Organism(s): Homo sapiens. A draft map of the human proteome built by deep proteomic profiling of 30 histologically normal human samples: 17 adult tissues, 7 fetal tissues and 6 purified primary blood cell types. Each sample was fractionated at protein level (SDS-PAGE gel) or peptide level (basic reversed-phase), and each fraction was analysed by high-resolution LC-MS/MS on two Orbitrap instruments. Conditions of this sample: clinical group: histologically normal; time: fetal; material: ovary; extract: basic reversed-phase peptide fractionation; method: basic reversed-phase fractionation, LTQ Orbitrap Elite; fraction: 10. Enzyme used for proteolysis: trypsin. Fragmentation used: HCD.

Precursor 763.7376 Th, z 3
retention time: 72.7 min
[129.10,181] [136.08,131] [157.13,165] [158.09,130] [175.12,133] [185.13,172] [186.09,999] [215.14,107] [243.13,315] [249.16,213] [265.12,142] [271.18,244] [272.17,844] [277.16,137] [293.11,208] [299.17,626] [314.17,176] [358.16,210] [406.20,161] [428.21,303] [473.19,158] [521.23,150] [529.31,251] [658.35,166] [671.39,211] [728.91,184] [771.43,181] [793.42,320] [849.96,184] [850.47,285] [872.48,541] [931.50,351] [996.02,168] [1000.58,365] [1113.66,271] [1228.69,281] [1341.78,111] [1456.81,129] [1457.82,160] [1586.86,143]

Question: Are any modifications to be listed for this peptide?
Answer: Yes - carbamylation on the N-terminus.

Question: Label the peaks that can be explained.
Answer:
- immonium Y, 136.08
- int. AL-CO, 157.13
- a2, 158.09
- y1, 175.12
- int. AL, 185.13
- b2, 186.09
- int. TL, 215.14
- int. LE, 243.13
- int. YL-CO, 249.16
- int. EY-CO, 265.12
- a3, 271.18
- y2, 272.17
- int. YL, 277.16
- int. EY, 293.11
- b3, 299.17
- int. ALE, 314.17
- int. LED, 358.16
- int. LEY, 406.20
- b4, 428.21
- int. EDID, 473.19
- int. YLED, 521.23
- y4, 529.31
- y5, 658.35
- y11^2, 671.39
- y12^2, 728.91
- y6, 771.43
- y13^2, 793.42
- y14^2, 849.96
- y14^2+i, 850.47
- y7, 872.48
- y15^2, 931.50
- y16^2, 996.02
- y8, 1000.58
- y9, 1113.66
- y10, 1228.69
- y11, 1341.78
- y12, 1456.81
- y12+i, 1457.82

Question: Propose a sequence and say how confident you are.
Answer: [+43.0058]-AALEYLEDIDLKTLEKEPR - secure

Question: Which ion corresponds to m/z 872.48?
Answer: The peak at m/z 872.48 belongs to y7, i.e. the last 7 residues (TLEKEPR), charge 1+.